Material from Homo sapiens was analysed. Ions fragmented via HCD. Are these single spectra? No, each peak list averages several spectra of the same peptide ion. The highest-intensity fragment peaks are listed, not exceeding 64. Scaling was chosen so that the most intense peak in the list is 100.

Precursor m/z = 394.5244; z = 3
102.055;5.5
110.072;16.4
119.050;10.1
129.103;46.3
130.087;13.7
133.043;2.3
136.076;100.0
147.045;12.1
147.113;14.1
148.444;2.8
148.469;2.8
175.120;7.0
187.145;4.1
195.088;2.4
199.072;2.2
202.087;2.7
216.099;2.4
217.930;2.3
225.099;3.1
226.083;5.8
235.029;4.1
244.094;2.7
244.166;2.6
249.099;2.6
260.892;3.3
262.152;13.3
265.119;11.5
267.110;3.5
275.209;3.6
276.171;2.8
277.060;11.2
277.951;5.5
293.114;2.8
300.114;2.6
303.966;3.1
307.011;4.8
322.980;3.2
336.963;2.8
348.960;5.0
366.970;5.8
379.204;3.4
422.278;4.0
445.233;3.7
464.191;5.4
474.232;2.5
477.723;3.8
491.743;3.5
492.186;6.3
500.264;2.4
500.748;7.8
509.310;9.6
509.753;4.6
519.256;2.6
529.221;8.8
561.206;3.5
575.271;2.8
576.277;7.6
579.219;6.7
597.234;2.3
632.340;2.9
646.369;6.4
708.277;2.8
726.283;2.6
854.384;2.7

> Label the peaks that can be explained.
y1 (147.11), y2 (275.21), y3 (422.28), y4 (509.31), y5 (646.37), y7++ (445.23), y8++ (509.75), b2 (293.11), y1-H2O (129.10), y1-NH3 (130.09), y6-H2O++ (379.20), y8-H2O++ (500.75), a2 (265.12), int. EN-CO (216.10), int. HS (225.10), int. EN-H2O (226.08), int. EN (244.09), int. EH-H2O (249.10), int. EH (267.11), int. FK (276.17), int. HSFK (500.26), immonium E (102.06), immonium H (110.07), immonium Y (136.08)

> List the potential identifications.
1) YENEHSFKK	99%

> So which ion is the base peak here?
m/z 136.076 represents immonium Y, namely the immonium ion of tyrosine.

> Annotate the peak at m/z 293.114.
The ion observed at m/z 293.114 is b2. It represents the first 2 residues (YE), charge 1+.